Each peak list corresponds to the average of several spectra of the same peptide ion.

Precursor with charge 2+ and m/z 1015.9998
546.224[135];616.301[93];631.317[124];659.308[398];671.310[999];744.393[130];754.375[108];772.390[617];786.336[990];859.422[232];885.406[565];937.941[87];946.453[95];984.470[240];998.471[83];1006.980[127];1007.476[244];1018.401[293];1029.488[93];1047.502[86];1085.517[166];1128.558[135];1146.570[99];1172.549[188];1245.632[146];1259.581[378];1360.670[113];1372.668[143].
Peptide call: GVTC[Carbamidomethyl]QLISSTVVDPNNGNR
Reliability: 99%
Also possible: nothing close
Mods: carbamidomethylation on C4
Molecular formula: C82H139N27O31S
Share of listed intensity explained: 93%
Peaks accounted for:
546.224[135] [b5];616.301[93] [unassigned];631.317[124] [a6];659.308[398] [b6];671.310[999] [y6];744.393[130] [a7];754.375[108] [b7-H2O];772.390[617] [b7];786.336[990] [y7];859.422[232] [b8];885.406[565] [y8];937.941[87] [y17^2];946.453[95] [b9];984.470[240] [y9];998.471[83] [unassigned];1006.980[127] [p-H2O^2];1007.476[244] [p-NH3^2];1018.401[293] [unassigned];1029.488[93] [b10-H2O];1047.502[86] [b10];1085.517[166] [y10];1128.558[135] [b11-H2O];1146.570[99] [b11];1172.549[188] [y11];1245.632[146] [b12];1259.581[378] [y12];1360.670[113] [b13];1372.668[143] [y13].

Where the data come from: This sample is of Zea mays origin. Fragmentation type: CID.